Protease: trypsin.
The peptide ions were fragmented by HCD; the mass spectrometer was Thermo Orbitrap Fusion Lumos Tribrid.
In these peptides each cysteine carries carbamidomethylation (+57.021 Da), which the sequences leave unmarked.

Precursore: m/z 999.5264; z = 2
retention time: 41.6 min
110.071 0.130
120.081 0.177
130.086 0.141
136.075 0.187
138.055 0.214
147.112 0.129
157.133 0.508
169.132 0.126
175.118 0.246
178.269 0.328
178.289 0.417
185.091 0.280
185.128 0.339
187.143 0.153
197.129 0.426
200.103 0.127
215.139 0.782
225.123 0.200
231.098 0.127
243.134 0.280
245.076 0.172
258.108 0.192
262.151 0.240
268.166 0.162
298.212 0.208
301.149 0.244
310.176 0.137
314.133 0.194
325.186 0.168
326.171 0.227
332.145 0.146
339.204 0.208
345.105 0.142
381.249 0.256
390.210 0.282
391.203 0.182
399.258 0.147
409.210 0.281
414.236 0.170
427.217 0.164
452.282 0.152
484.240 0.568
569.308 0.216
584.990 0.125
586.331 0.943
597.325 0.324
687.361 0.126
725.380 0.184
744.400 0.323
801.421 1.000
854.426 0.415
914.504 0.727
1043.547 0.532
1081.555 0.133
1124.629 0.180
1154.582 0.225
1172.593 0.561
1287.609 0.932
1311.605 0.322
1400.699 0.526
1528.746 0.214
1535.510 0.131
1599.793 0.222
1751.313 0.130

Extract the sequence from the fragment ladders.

Precursor at m/z 999.5264 and 2+, hence neutral mass 1997.038 Da.

y ions read from the C-terminal end; the starting point is water plus a proton (19.018):
y1 175.118: +156.100 = R
y2 262.151: +87.033 = S
y3 390.210: +128.059 = Q
y5 586.331: +196.121 = perhaps P + V (order unknown)
y7 744.400: +158.069 = perhaps A + S, or G + T (order unknown)
y8 801.421: +57.021 = G
y9 914.504: +113.083 = L/I
y10 1043.547: +129.043 = E
y11 1172.593: +129.046 = E
y12 1287.609: +115.016 = D
y13 1400.699: +113.090 = L/I
y14 1528.746: +128.047 = Q
y15 1599.793: +71.047 = A
Mass difference, last y ion to MH+: 398.25 = an open gap

b ions read from the N-terminal end; the starting point is a proton (1.007):
b2 185.128: +184.121 = perhaps A + L/I (order unknown)
b3 298.212: +113.084 = L/I
b4 399.258: +101.046 = T

Result: <gap 184.121>LTAQLDEELG<gap 158.069><gap 196.121>QSR, incomplete where a mass is shown. Mass does not tell L from I, so L stands for either.

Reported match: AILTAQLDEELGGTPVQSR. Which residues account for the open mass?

184.121 Da is AI, whose residues add up to 184.121.
158.069 Da is GT, whose residues add up to 158.069.
196.121 Da is PV, whose residues add up to 196.121.
Peptide mass: 1997.043 Da (calculated).

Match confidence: 99%
What each peak is:
157.133	a2
169.132	PV-CO internal
175.118	y1
185.128	b2
187.143	LT-CO internal
197.129	PV internal
200.103	AQ internal
215.139	LT internal
225.123	EL-H2O internal
243.134	EL internal
245.076	DE internal
262.151	y2
298.212	b3
301.149	TAQ internal
325.186	PVQ internal
381.249	b4-H2O
390.210	y3
399.258	b4
414.236	LTAQ internal
452.282	b5-H2O
569.308	y5-NH3
586.331	y5
744.400	y7
801.421	y8
914.504	y9
1043.547	y10
1154.582	y11-H2O
1172.593	y11
1287.609	y12
1400.699	y13
1528.746	y14
1599.793	y15